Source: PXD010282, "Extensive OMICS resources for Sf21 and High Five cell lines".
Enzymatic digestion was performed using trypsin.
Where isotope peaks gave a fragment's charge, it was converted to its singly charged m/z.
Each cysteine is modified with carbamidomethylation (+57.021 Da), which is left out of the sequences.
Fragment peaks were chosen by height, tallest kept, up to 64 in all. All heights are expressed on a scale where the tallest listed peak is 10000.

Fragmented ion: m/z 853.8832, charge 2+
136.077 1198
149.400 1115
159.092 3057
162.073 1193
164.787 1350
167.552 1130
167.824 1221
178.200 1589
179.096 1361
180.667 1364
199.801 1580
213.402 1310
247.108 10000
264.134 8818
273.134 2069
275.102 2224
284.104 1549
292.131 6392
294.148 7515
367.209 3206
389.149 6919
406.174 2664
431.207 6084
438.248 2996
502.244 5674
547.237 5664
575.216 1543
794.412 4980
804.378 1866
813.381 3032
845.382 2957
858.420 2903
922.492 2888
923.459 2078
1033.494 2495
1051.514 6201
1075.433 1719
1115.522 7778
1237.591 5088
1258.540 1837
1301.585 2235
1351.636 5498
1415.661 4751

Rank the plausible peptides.
QYNWEQDQIAHM[Oxidation]K (0.99)

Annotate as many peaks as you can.
294.148 [y2+] | 431.207 [y3+] | 502.244 [y4+] | 858.420 [y7+] | 1115.522 [y9+] | 1301.585 [y10+] | 1415.661 [y11+] | 292.131 [b2+] | 406.174 [b3+] | 367.209 [y3-CH4SO+] | 438.248 [y4-CH4SO+] | 1351.636 [y11-CH4SO+] | 275.102 [b2-NH3+] | 389.149 [b3-NH3+] | 575.216 [b4-NH3+] | 1258.540 [b10-H2O+] | 264.134 [a2+] | 845.382 [parent-NH3++] | 136.077 [imm(Y)] | 159.092 [imm(W)]

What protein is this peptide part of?
ATP-binding cassette sub-family F member 2 (SFRICE_012479, A0A2H1VII9, Spodoptera frugiperda), residues 325 to 337; it is shared, with other genes numbering 2.

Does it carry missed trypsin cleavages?
Missed sites: 0.